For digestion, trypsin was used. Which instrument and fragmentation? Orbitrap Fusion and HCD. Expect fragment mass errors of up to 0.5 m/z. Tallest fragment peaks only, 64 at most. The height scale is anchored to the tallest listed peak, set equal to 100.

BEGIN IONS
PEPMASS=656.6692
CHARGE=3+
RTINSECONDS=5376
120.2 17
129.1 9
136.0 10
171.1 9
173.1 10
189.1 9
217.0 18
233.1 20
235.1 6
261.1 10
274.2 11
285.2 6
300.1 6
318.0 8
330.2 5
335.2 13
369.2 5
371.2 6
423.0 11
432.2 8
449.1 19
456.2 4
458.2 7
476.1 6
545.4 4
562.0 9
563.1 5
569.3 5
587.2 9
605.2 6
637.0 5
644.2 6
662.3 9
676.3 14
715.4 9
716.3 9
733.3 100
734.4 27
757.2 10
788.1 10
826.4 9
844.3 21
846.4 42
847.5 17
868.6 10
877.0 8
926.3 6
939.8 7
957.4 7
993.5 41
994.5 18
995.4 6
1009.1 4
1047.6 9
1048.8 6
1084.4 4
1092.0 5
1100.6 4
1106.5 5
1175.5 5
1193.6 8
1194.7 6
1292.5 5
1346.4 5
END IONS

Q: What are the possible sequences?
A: TDTASEGLSIFIGNLNSTK
Certainty: secure

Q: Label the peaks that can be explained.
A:
733.3: y7+
846.4: y8+
993.5: y9+
734.4: y7+ iso1
844.3: b9-H2O+
449.1: y4+
994.5: y9+ iso1
217.0: b2+
120.2: immonium F
847.5: y8+ iso1
676.3: y6+
335.2: y3+
757.2: b8-H2O+
826.4: y16++
662.3: b7+
716.3: y7-NH3+
129.1: y1-H2O+
189.1: a2+
587.2: b6-H2O+
562.0: b11++
1193.6: y11+
957.4: b10-H2O+
458.2: b5-H2O+
371.2: b4-H2O+
605.2: b6+
1194.7: y11+ iso1
300.1: b3-H2O+
644.2: b7-H2O+
476.1: b5+
1292.5: b13+
1106.5: y10+